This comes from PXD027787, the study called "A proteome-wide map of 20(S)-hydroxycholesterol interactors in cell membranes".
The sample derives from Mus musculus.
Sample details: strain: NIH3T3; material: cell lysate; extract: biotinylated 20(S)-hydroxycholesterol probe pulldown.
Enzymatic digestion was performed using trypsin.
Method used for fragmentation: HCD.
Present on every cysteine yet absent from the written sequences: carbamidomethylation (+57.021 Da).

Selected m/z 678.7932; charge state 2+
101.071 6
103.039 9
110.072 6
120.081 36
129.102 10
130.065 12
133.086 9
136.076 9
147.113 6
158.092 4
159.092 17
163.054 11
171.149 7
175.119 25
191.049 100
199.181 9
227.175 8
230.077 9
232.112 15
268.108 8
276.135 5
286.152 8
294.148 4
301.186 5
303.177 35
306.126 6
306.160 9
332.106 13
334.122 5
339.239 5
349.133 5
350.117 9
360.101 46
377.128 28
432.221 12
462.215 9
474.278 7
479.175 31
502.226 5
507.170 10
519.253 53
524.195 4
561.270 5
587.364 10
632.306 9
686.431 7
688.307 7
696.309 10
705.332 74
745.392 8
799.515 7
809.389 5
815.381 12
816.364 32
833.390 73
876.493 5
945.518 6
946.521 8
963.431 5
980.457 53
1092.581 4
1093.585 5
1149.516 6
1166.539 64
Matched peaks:
mz,ion
101.071,imm(Q)
120.081,imm(F)
158.092,y1-17
159.092,imm(W)
163.054,a1
175.119,y1
191.049,b1
276.135,int FQ
286.152,y2-17
303.177,y2
349.133,a2
377.128,b2
432.221,y3
462.215,int WFQ
502.226,y4-17
519.253,y4
524.195,b3
688.307,y5-17
705.332,y5
815.381,y6-18
816.364,y6-17
833.390,y6
963.431,y7-17
980.457,y7
1149.516,y8-17
1166.539,y8
Sequences that fit:
1. [+43.0058]-M[+15.9949]WFQWSEQR: 90%
Modified residues: carbamylation on the N-terminus and oxidation on M1 | Calculated monoisotopic mass: 1355.5717 Da | Precursor error: +0.1 ppm | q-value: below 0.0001 | From protein: Surfeit locus protein 4 (Surf4, Q64310) | Residues: 44-52 | Taxon: Mus musculus | Measured neutral mass: 1355.572 Da | Stretches of unproven order: none